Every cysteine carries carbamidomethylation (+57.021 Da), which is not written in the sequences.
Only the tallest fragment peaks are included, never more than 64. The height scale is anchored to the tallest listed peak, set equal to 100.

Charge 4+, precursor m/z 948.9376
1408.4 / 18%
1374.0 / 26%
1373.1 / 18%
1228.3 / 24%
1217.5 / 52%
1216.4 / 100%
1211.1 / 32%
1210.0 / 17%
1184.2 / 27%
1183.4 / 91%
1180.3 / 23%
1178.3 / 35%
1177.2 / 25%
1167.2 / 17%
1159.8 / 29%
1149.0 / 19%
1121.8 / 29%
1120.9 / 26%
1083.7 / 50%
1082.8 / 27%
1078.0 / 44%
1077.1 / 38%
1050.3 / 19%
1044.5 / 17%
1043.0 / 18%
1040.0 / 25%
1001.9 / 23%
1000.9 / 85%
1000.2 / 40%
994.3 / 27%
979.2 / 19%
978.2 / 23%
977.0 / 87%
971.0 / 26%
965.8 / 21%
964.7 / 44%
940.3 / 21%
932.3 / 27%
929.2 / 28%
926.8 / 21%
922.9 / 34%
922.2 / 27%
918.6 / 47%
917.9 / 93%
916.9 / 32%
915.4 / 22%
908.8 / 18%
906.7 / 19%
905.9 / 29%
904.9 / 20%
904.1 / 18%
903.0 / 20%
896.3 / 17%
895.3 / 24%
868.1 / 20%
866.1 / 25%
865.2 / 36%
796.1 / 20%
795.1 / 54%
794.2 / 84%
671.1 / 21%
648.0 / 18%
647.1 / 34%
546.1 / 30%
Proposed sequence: LCHM[Oxidation]TLSHDNTGPDPSW[Oxidation]DVEYVEVIAFTDNAVK
Assignment confidence: very low, 10%
Alternative assignments: LCH[Oxidation]M[Oxidation]TLSHDNTGPDPSWDVEYVEVIAFTDNAVK, very low, 5%; LCHM[Oxidation]TLSH[Oxidation]DNTGPDPSWDVEYVEVIAFTDNAVK, very low, 5%
The peaks do not settle the modification site.
Measured neutral mass: 3791.721 Da
Peak assignments for the first candidate: 546.1 is y5; 647.1 is y6; 648.0 is y6 iso1; 794.2 is y7; 795.1 is y7 iso1; 865.2 is y8; 866.1 is y8 iso1; 1216.4 is b32³⁺; 1408.4 is b24²⁺

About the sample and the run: The protease here was trypsin. Fragmentation was done with CID. Fragment m/z values are accurate only to about 0.5.